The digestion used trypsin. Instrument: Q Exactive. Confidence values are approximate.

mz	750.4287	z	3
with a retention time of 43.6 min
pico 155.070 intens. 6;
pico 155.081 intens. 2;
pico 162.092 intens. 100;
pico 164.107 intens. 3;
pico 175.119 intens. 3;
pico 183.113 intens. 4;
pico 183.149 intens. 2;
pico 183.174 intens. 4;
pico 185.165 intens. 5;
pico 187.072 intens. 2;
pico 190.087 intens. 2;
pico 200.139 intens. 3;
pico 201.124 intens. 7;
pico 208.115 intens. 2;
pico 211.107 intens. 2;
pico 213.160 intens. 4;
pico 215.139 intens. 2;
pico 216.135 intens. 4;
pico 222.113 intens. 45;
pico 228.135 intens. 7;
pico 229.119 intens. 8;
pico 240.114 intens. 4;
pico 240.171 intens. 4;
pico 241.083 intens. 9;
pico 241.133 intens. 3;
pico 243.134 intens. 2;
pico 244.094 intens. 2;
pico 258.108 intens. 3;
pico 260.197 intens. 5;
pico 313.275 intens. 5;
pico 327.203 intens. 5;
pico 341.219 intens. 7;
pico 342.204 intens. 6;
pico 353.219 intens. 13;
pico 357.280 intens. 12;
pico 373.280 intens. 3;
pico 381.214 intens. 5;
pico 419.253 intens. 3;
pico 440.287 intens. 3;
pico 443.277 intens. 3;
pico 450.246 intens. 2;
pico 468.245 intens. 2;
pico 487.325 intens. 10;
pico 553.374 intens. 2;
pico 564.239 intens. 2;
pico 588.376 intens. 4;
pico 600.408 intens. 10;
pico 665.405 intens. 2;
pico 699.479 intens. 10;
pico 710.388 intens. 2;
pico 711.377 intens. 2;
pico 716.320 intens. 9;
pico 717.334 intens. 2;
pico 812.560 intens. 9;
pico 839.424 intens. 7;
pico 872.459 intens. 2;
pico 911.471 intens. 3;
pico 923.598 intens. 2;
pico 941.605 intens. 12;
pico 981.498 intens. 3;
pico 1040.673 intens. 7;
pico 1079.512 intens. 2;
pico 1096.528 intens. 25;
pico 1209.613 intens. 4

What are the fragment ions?
260.197: y2 +LK
373.280: y3 +L
487.325: y4 +N
600.408: y5 +L
699.479: y6 +V
812.560: y7 +L
941.605: y8 +E
1040.673: y9 +V
211.107: b2 +[Gln->pyro-Glu]-QV
381.214: b4 +GI
468.245: b5 +S
710.388: b7 +KN
839.424: b8 +E
981.498: b10 +AA
1096.528: b11 +D
1209.613: b12 +I
923.598: y8-18
1079.512: b11-17
183.113: a2
353.219: a4
258.108: int AAD
327.203: int VLN
341.219: int LNL
342.204: int IVE
440.287: int LVLN

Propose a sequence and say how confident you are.
[Gln->pyro-Glu]-QVGISKNEAADIVELVLNLLK
Probability correct: 99%
Runners-up: none in contention

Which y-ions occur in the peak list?
y2, y3, y4, y5, y6, y7, y8 and y9.

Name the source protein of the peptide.
Integration host factor subunit alpha (ihfA, A0A0K2GJN3), residues 13 to 33.

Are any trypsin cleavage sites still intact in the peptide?
1 (after K6).

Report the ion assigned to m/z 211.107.
m/z 211.107 is labelled b2, which refers to the first 2 residues (QV), charge 1+.